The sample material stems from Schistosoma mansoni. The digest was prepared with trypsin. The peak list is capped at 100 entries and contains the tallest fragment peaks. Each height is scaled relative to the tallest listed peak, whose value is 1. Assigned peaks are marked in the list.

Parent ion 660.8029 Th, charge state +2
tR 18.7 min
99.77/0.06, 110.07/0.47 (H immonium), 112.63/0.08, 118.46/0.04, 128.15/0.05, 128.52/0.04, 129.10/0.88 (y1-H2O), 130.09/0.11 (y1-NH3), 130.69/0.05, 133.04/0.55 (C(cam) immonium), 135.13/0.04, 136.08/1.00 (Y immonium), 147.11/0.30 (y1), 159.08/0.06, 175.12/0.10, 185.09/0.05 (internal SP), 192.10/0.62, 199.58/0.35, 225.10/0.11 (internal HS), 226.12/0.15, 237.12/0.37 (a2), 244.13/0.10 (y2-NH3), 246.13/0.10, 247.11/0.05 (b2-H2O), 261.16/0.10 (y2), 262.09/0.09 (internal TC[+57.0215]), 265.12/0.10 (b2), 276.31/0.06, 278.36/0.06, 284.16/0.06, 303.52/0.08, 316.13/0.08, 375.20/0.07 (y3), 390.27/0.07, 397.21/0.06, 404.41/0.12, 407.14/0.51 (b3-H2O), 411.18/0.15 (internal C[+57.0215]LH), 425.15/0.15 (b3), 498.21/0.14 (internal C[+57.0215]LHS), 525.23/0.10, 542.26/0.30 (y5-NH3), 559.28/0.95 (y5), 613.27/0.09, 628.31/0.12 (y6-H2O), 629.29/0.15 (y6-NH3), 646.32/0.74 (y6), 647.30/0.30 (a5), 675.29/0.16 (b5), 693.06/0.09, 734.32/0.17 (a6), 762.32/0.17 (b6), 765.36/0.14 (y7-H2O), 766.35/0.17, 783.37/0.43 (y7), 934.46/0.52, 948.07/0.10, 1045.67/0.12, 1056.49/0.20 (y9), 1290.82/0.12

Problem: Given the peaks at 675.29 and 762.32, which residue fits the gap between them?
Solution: Gap: 87.03 | Match: serine (S) | Residue mass: 87.03

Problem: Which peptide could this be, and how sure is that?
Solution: YTC[+57.0215]LHSPSNNK
Conf.: very strong, 99%

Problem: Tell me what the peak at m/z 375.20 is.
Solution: That peak, m/z 375.20, is y3: the last 3 residues (NNK), charge 1+.